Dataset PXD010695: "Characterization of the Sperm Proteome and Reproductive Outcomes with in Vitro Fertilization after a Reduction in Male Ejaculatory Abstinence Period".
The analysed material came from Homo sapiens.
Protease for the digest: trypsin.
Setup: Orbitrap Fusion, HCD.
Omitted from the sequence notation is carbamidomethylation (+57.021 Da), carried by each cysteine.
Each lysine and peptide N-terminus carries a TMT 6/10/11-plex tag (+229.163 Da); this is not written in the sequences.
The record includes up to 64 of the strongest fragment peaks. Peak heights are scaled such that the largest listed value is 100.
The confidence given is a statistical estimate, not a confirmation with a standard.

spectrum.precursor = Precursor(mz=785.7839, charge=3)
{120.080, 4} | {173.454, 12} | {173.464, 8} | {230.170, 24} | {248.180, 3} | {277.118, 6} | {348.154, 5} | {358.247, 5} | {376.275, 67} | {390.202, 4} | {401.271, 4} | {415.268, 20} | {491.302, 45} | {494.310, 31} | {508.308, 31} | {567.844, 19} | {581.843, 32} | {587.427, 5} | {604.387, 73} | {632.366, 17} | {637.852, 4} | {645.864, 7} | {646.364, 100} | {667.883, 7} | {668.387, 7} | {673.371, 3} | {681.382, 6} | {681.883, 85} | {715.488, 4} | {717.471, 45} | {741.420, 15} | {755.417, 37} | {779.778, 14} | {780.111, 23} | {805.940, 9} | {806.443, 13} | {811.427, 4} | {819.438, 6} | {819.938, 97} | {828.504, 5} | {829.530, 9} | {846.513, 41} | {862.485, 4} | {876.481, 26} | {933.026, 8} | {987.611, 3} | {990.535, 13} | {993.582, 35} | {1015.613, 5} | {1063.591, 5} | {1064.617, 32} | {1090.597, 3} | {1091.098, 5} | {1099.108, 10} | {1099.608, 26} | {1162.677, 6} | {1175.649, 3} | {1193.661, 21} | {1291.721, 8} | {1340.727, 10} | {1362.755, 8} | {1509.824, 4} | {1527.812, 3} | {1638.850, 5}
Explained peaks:
m/z 120.08: immonium F
m/z 230.17: whole tag
m/z 277.12: internal-FE
m/z 348.15: internal-FEA
m/z 358.25: b(2)^2
m/z 376.28: y(1)
m/z 390.20: internal-FEI
m/z 415.27: b(3)^2
m/z 491.30: y(2)
m/z 508.31: b(4)^2
m/z 581.84: b(5)^2
m/z 587.43: b(1)
m/z 604.39: y(3)
m/z 637.85: b(6)-NH3^2
m/z 646.36: b(6)^2
m/z 673.37: b(7)-NH3^2
m/z 681.88: b(7)^2
m/z 715.49: b(2)
m/z 717.47: y(4)
m/z 755.42: b(8)^2
m/z 779.78: precursor-H2O^3
m/z 780.11: precursor-NH3^3
m/z 811.43: b(9)-NH3^2
m/z 819.94: b(9)^2
m/z 828.50: y(5)-H2O
m/z 829.53: b(3)
m/z 846.51: y(5)
m/z 876.48: b(10)^2
m/z 933.03: b(11)^2
m/z 987.61: a(4)
m/z 990.54: b(12)^2
m/z 993.58: y(6)
m/z 1015.61: b(4)
m/z 1064.62: y(7)
m/z 1162.68: b(5)
m/z 1175.65: y(8)-H2O
m/z 1193.66: y(8)
m/z 1291.72: b(6)
m/z 1340.73: y(9)
m/z 1362.76: b(7)
m/z 1509.82: b(8)
Likeliest peptide: KQNWFEAFEILDK - 99%
Modifications: only the fixed ones | Chemical formula: C103[13C]12H174N21[15N]3O28 | Calculated monoisotopic mass: 2354.3243 Da | Precursor error: +2.4 ppm | Share of listed intensity explained: 81% | Protein match: Probable serine carboxypeptidase CPVL (CPVL, Q9H3G5) | Location: 280-292 | Protein's organism: Homo sapiens | Residues whose order the peaks leave open: none